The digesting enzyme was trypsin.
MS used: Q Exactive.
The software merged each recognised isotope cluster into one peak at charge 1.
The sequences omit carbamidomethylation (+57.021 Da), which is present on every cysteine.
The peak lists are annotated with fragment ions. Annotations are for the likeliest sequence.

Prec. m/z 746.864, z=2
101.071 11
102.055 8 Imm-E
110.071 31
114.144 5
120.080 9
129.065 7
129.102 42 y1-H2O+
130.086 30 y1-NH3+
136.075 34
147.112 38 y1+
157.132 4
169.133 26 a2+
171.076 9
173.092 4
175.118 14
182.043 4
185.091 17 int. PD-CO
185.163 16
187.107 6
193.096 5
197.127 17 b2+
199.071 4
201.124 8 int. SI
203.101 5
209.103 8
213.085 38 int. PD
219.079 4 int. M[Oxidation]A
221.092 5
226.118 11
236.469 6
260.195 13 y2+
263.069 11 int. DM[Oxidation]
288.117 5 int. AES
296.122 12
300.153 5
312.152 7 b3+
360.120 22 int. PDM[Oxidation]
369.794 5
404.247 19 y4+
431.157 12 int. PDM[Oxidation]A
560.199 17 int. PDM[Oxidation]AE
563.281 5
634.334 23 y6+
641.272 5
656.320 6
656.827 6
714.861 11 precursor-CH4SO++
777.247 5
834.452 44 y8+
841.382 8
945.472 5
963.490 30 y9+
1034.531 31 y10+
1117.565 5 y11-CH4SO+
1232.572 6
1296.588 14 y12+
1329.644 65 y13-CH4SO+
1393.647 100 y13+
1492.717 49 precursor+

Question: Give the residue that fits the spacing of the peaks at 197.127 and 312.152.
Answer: Gap 115.025: aspartate (D), residue mass 115.027.

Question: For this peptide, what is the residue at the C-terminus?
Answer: Lysine, symbol K.

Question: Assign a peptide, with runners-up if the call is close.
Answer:
1. VPDM[Oxidation]AESITEGSLK	99%